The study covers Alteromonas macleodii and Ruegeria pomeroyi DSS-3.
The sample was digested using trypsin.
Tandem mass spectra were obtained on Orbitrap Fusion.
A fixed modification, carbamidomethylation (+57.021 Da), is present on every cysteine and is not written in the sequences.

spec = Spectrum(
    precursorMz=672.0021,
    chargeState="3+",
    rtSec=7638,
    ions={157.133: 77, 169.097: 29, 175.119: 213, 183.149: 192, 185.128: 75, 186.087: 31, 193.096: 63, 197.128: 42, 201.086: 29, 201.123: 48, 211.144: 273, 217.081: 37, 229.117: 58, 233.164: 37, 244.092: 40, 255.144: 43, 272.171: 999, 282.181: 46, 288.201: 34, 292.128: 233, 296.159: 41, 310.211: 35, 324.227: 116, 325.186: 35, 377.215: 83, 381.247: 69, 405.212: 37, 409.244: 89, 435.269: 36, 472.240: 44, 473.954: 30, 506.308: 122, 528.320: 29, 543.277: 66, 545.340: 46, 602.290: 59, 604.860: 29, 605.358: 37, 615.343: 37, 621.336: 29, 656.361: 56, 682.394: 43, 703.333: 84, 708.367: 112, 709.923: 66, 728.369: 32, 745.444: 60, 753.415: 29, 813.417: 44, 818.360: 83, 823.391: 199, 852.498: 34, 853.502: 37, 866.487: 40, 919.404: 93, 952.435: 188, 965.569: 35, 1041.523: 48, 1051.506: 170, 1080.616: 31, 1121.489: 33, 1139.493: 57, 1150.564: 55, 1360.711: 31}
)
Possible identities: {"AGYLPLLFGYTDTSQDPR": 0.99}
Formula: C92H136N22O29
Calculated monoisotopic mass: 2012.9844 Da
Mass error: +0.1 ppm
Explained intensity: 41%
Backbone bonds with an ion: 10 of 17
Protein: Phosphonate monoester hydrolase, putative (SPOA0390, Q5LKJ1)
Location: 92-109
Taxon: Ruegeria pomeroyi
Order taken from the database: A1-Y3, P5-L6, L7-F8, G9-Y10, S14-D16
Annotated peaks:
mz,ion
175.119,y1
255.144,y2-NH3
272.171,y2
292.128,b3
324.227,internal-LPL
377.215,a4
405.212,b4
528.320,internal-PLLFG
602.290,y5
615.343,b6
703.333,y6
818.360,y7
919.404,y8
1121.489,y10-H2O
1139.493,y10
Probable second peptide in the scan: IAESALAPLVVEDSDAFLR/3 at m/z 672.69, with b2 185.128, y2 288.201, y3 435.269, b5 472.240, y4 506.308, y5 621.336, b7 656.361, y6 708.367, b8 753.415, y7 823.391, y8 952.435, b10 965.569, y9 1051.506, y10 1150.564, y12 1360.711